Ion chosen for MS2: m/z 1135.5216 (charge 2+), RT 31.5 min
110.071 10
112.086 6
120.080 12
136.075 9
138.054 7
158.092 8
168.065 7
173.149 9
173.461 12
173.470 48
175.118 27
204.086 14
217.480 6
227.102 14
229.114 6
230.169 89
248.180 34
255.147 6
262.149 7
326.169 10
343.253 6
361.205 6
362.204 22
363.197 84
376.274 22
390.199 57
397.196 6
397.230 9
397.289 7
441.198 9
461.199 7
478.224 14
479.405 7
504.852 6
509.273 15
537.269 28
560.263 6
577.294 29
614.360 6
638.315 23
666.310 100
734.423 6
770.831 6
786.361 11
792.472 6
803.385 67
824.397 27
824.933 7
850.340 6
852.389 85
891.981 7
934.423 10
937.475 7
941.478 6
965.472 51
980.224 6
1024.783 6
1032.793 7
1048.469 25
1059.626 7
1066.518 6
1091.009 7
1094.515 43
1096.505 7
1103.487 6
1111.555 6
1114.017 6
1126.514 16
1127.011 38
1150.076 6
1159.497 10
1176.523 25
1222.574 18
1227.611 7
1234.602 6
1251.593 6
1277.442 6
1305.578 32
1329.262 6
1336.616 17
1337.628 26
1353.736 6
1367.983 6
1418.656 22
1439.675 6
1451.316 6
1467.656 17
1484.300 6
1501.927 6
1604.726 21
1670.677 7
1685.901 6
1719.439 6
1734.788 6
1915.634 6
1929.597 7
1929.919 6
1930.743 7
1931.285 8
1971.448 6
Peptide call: (tmt)-C(cam)FEWIEQNMPEVDTSR (0.99)
PTMs: a TMT 6/10/11-plex tag on the N-terminus and carbamidomethylation on C1; Cleavages seen: 14 of 15; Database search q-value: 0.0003; Protein match: Chromatin modification-related protein EAF6 (CTHT_0056650, G0SCB7); Location: 734-749; Neutral mass: 2269.029 Da; Order not shown by the fragments: P10-E11
Ions assigned: 112.09 is immonium R-NH3, 120.08 is immonium F, 158.09 is y1-NH3+, 175.12 is y1+, 227.10 is internal-PE, 230.17 is intact tag, 262.15 is y2+, 326.17 is internal-PEV, 362.20 is a1+, 363.20 is y3+, 390.20 is b1+, 441.20 is internal-PEVD, 461.20 is y4-NH3+, 478.22 is y4+, 509.27 is a2+, 537.27 is b2+, 560.26 is y5-NH3+, 577.29 is y5+, 638.32 is a3+, 666.31 is b3+, 786.36 is y7-NH3+, 803.39 is y7+, 824.40 is a4+, 852.39 is b4+, 934.42 is y8+, 937.48 is a5+, 965.47 is b5+, 1048.47 is y9+, 1066.52 is a6+, 1094.52 is b6+, 1126.51 is parent-H2O++, 1127.01 is parent-NH3++, 1159.50 is y10-NH3+, 1176.52 is y10+, 1222.57 is b7+, 1305.58 is y11+, 1336.62 is b8+, 1337.63 is b8+ isotope, 1418.66 is y12+, 1467.66 is b9+, 1604.73 is y13+

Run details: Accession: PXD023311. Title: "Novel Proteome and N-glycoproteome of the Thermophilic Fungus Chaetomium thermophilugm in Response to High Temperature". In terms of species, the sample is from Thermochaetoides thermophila. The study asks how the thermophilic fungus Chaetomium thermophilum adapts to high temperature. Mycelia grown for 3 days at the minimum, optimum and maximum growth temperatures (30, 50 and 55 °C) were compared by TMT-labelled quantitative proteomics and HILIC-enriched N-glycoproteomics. Recorded for this sample: strain: CGMCC 3.17990; material: mycelium; medium: CCM medium; time: 3 days growth; temperature: 30, 50 and 55 °C mixed in one TMT set; fraction: 11. The protease here was trypsin. Fragmentation was carried out by HCD, with Q Exactive Plus as the instrument.